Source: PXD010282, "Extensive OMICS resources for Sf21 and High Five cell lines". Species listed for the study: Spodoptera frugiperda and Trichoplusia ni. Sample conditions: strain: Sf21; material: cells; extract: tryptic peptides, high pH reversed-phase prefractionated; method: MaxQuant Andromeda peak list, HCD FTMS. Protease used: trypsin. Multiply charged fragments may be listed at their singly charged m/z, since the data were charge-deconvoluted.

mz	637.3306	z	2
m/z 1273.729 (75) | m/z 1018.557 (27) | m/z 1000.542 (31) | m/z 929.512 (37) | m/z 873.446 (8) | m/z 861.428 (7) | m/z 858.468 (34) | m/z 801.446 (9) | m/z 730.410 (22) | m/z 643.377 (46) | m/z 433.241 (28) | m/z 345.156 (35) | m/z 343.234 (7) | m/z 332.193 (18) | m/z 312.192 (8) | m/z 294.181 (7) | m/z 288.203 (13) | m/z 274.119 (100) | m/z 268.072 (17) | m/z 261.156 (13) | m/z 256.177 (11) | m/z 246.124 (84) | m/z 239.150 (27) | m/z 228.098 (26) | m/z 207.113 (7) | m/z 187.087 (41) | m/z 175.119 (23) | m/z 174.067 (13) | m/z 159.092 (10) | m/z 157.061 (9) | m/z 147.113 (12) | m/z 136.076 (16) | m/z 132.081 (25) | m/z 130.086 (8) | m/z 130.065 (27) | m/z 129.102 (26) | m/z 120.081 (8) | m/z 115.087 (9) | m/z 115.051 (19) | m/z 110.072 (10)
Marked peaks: y1+ at 147.113, y3+ at 261.156, y4+ at 332.193, y5+ at 433.241, y7+ at 643.377, y8+ at 730.410, y9+ at 801.446, y10+ at 858.468, y11+ at 929.512, y12+ at 1000.542, b2+ at 274.119, b3+ at 345.156, y1-H2O+ at 129.102, y1-NH3+ at 130.086, a2+ at 246.124, int(GG) at 115.051, int(PLT-H2O) at 294.181, int(PLT) at 312.192, immonium W at 159.092
Call: SWAAGASPLTAGGK (confident)
Modified residues: none | Error: +0.3 ppm | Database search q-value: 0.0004 | Source protein: Elongation factor 1-beta' (LOC118271654, A0A2H1WH12) | Protein positions: 69-82 | Species: Spodoptera frugiperda | Observed mass: 1272.647 Da